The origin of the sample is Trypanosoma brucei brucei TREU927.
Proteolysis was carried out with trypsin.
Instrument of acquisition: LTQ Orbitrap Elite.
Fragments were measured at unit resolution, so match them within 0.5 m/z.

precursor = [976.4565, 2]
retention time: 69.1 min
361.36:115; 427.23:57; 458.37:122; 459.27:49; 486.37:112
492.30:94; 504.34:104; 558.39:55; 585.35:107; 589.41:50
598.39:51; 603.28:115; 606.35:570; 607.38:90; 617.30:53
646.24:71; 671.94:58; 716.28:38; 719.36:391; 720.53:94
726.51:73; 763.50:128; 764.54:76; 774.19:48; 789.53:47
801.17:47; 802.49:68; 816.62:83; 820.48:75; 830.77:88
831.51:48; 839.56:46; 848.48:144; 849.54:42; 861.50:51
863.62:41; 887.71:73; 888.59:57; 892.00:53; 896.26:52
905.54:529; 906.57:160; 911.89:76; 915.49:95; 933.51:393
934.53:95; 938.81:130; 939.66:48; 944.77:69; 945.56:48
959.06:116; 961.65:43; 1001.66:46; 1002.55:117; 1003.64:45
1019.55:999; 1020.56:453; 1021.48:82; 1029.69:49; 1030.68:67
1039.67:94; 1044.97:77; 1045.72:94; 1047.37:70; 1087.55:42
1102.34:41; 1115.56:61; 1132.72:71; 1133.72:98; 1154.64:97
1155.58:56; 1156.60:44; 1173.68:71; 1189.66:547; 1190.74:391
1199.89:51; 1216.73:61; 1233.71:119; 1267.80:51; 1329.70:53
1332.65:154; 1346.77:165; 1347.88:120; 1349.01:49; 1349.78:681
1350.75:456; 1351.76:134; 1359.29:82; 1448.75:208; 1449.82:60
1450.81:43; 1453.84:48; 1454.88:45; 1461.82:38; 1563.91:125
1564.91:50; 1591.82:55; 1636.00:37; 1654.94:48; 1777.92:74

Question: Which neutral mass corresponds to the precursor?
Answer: By the relation M = (m/z − 1.00728) × 2, M is 1950.898 Da.

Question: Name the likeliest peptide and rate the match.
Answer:
* LGFADVC(cam)GINGEINMWR - 0.99

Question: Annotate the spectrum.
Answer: 492.30 y3 +MWR; 606.35 y4 +N; 719.36 y5 +I; 848.48 y6 +E; 905.54 y7 +G; 1019.55 y8 +N; 1132.72 y9 +I; 1189.66 y10 +G; 1349.78 y11 +C(cam); 1448.75 y12 +V; 1563.91 y13 +D; 504.34 b5; 603.28 b6 +V; 763.50 b7 +C(cam); 820.48 b8 +G; 933.51 b9 +I; 1233.71 b12 +NGE; 1346.77 b13 +I; 1591.82 b15 +NM; 1777.92 b16 +W; 589.41 y4-NH3; 831.51 y6-NH3; 1002.55 y8-NH3; 1115.56 y9-NH3; 1332.65 y11-NH3; 486.37 b5-H2O; 585.35 b6-H2O; 802.49 b8-H2O; 915.49 b9-H2O; 1029.69 b10-H2O; 1087.55 b11-NH3; 1329.70 b13-NH3; 361.36 y2 or a4; 607.38 y4 isotope; 720.53 y5 isotope; 764.54 b7 isotope; 849.54 y6 isotope; 906.57 y7 isotope; 934.53 b9 isotope; 1003.64 y8-NH3 isotope; 1020.56 y8 isotope; 1190.74 y10 isotope; 1347.88 b13 isotope; 1350.75 y11 isotope; 1449.82 y12 isotope; 1564.91 y13 isotope

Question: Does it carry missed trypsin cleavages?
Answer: It has none.

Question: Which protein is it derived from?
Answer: Spliced leader RNA PSE-promoter transcription factor, putative (Tb07.27M11.650, Q57WR3), residues 233 to 249.